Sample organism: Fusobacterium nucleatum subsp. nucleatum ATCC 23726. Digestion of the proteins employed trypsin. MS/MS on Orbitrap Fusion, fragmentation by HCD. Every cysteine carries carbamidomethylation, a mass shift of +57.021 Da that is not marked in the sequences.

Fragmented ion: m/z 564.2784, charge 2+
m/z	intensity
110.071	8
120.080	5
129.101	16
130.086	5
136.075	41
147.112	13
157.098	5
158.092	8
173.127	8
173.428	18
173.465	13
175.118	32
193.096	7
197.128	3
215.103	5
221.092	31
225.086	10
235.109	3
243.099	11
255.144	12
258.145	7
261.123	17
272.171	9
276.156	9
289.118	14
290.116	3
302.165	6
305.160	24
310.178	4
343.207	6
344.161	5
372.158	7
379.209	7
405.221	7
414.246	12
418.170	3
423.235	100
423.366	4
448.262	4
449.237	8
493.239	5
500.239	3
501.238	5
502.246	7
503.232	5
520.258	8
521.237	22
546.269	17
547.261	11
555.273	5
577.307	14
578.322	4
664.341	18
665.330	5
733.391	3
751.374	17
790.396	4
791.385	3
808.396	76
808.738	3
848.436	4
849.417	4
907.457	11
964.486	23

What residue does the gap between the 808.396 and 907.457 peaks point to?
Observed difference: 99.061. Matching residue: valine (V). Residue mass: 99.068.

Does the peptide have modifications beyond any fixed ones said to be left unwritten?
No, there is none to report.

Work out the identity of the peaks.
internal-GV-CO 129.101 | Imm-Y 136.075 | internal-GV 157.098 | y1-NH3 158.092 | y1 175.118 | a2 193.096 | b2 221.092 | internal-YA 235.109 | y2-NH3 255.144 | y2 272.171 | y3 343.207 | y4 414.246 | precursor-H2O²⁺ 555.273 | y5 577.307 | y6 664.341 | y7 751.374 | y8 808.396 | y9 907.457 | y10 964.486

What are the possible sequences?
YGVGSSYAAPR [confident, 99%]

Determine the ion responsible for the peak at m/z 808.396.
The m/z 808.396 peak is y8, meaning the last 8 residues (GSSYAAPR), charge 1+.

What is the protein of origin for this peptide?
Peptidase S8/S53 domain-containing protein (HMPREF0397_0469, D5RB84), residues 420 to 430.